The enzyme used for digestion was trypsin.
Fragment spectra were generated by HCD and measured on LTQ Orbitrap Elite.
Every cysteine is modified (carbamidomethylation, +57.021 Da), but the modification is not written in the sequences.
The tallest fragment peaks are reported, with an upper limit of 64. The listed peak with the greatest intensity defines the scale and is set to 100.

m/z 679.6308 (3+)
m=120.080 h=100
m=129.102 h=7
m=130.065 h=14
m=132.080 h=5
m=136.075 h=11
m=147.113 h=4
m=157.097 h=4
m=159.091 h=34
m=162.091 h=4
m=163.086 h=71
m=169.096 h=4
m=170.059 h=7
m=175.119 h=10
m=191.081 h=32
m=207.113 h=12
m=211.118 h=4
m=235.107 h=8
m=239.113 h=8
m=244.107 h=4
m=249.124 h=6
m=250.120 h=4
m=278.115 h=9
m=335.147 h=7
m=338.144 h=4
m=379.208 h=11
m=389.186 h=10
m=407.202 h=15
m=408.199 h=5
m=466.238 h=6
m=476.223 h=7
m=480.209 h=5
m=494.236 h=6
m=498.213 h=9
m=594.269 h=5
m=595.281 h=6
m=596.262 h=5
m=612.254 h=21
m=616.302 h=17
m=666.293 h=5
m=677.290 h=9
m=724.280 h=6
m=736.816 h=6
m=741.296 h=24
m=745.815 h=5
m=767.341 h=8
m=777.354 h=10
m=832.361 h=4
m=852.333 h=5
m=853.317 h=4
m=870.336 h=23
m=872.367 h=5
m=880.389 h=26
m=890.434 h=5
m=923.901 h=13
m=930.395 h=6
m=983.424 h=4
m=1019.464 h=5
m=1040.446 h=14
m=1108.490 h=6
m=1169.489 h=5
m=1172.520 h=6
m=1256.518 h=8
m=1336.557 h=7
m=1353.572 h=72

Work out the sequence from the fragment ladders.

In neutral form, the 3+ precursor at m/z 679.6308 has a mass of 2035.871 Da.

y-ion series, C-terminus onward, starting at 19.018 (water plus a proton):
y1 175.119: +156.101 = R
y2 335.147: +160.028 = C(+57.02)
y3 498.213: +163.066 = Y
y4 612.254: +114.041 = N
y5 741.296: +129.042 = E
y6 870.336: +129.040 = E
y7 983.424: +113.088 = L/I
y8 1040.446: +57.022 = G
y9 1169.489: +129.043 = E
y10 1256.518: +87.029 = S
y11 1353.572: +97.054 = P
What remains between the final y ion and the whole peptide (MH+)? 683.31 = unidentified residues

In the b series, reading runs from the N-terminus and begins at a proton (1.007):
b1 191.081: +190.074 = F with the terminal +43.01
b2 278.115: +87.034 = S

Across the two ladders, b 278.115 to the complement of y 1353.572: 406.20 = unidentified residues

Reading, N- to C-terminus: [Carbamyl]-FS{406.20}PSEGLEENYCR (unresolved stretches are given as masses). L stands for leucine or isoleucine, which have the same mass.

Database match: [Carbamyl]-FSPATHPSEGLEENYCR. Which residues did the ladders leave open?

406.20 Da is PATH, whose residues add up to 406.196.
Peptide mass: 2035.869 Da (calculated).

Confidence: 0.90
Peak assignments:
* 120.080 = F immonium
* 136.075 = Y immonium
* 163.086 = a1
* 169.096 = PA internal
* 175.119 = y1
* 191.081 = b1
* 211.118 = TH-CO internal
* 239.113 = TH internal
* 250.120 = a2
* 278.115 = b2
* 335.147 = y2
* 407.202 = PATH internal
* 498.213 = y3
* 612.254 = y4
* 666.293 = b6-H2O
* 677.290 = y11++
* 736.816 = y12-H2O++
* 741.296 = y5
* 745.815 = y12++
* 852.333 = y6-H2O
* 853.317 = y6-NH3
* 870.336 = y6
* 880.389 = y15++
* 923.901 = y16++
* 983.424 = y7
* 1040.446 = y8
* 1169.489 = y9
* 1256.518 = y10
* 1336.557 = y11-NH3
* 1353.572 = y11